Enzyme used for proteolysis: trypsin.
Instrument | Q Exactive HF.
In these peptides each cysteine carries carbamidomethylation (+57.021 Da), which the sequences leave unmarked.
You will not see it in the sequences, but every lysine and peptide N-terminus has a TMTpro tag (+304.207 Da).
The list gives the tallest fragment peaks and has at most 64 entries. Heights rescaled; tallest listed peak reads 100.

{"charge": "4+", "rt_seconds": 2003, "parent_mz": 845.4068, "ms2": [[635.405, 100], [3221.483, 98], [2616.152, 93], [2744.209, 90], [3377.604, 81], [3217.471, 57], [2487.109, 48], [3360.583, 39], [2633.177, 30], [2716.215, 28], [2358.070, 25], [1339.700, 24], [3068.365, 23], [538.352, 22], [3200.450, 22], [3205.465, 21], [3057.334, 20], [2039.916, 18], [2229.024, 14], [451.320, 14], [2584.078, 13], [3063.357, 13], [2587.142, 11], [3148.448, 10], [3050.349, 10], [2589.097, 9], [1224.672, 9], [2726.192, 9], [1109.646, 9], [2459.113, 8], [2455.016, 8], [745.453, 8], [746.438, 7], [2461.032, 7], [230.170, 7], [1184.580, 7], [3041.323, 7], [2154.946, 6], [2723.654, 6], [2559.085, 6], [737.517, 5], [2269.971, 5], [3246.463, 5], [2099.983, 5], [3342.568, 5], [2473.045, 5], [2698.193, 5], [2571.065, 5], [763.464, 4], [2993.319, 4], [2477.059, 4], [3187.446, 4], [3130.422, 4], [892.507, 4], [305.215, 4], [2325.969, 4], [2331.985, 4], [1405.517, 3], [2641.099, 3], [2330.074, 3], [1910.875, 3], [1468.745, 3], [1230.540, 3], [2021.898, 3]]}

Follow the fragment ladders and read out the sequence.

With m/z 845.4068 and charge 4+, the precursor has a neutral mass of 3377.598 Da.

y series, read from the C-terminus, beginning at water plus a proton (19.018):
y1 451.320: +432.302 = K(+304.21)
y2 538.352: +87.032 = S
y3 635.405: +97.053 = P
y4 763.464: +128.059 = Q
y5 892.507: +129.043 = E
y 1910.875: +1018.368 = residues not identified by this step
y 2039.916: +129.041 = E
y 2154.946: +115.030 = D
y 2269.971: +115.025 = D
y 2571.065: +301.094 = a gap that may be D + W (this step gives no order)
Step from the final y ion to the whole peptide (MH+): 807.54 = a gap that may be A + K(+304.21), after taking off the terminal +304.21 (this step gives no order)

Series: b; read from: N-terminus; start: a proton (1.007):
b1 737.517: +736.510 = K(+304.21) with the terminal +304.21
b 1109.646: +372.129 = residues not identified by this step
b 1224.672: +115.026 = D
b 1339.700: +115.028 = D
b 1468.745: +129.045 = E
b 2099.983: +631.238 = residues not identified by this step
b 2229.024: +129.041 = E
b 2358.070: +129.046 = E
b 2487.109: +129.039 = E
b 2616.152: +129.043 = E
b 2744.209: +128.057 = Q
Spacing between the final b ion and MH+ minus water: 616.39 = residues not identified by this step

Given the precursor mass, the b ion at 737.517 and the y ion at 2571.065 break bonds that are 71.03 apart: A

So far the sequence reads KA(301.094 Da)DDE(631.238 Da)EEEEQPSK, with masses in place of the unread parts.

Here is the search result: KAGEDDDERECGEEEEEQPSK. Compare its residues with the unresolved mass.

301.094 Da is GED, whose residues add up to 301.091.
631.238 Da is REC(+57.02)GE, whose residues add up to 631.238.
Peptide mass: 3377.599 Da (calculated).

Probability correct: 0.99
Marked peaks:
451.32,y1 +K
538.35,y2 +S
635.41,y3 +P
763.46,y4 +Q
892.51,y5 +E
1910.88,y13
2039.92,y14 +E
2154.95,y15 +D
2269.97,y16 +D
2571.07,y19 +GED
737.52,b1 +K
1109.65,b5
1224.67,b6 +D
1339.70,b7 +D
1468.75,b8 +E
2099.98,b13
2229.02,b14 +E
2358.07,b15 +E
2487.11,b16 +E
2616.15,b17 +E
2744.21,b18 +Q
745.45,y4-18
746.44,y4-17
2021.90,y14-18
2726.19,b18-18
2330.07,a15
2459.11,a16
2716.22,a18
305.22,intact tag